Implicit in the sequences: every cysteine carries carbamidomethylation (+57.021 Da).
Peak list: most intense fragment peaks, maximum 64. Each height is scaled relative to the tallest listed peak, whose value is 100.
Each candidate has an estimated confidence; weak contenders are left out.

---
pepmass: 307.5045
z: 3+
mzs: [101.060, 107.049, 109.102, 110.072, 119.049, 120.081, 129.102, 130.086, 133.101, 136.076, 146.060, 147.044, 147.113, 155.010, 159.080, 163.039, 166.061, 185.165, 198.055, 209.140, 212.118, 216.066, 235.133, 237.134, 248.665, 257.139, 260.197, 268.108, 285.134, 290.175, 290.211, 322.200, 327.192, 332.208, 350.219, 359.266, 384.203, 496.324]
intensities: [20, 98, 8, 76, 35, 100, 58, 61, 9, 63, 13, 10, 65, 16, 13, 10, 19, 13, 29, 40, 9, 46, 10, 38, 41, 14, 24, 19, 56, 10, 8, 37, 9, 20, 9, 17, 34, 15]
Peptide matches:
1. NYFHVLK - high, 99%
Modifications: none | Intensity explained: 64% | Bonds covered: 5 of 6 | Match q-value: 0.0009 | Protein: Odorant-binding protein (Obp1f, P08937) | Taxon: Rattus norvegicus
Matched peaks:
147.113: y1
260.197: y2
359.266: y3
496.324: y4
248.665: y4++
322.200: y5++
129.102: y1-H2O
130.086: y1-NH3
209.140: int(HV-CO)
237.134: int(HV)
257.139: int(FH-CO)
285.134: int(FH)
350.219: int(HVL)
384.203: int(FHV)
110.072: H immonium
120.081: F immonium
136.076: Y immonium

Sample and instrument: Sample from Rattus norvegicus. Experimental condition: method: nanoLC-MS/MS, data-dependent acquisition, label-free. Proteins were cut into peptides with trypsin.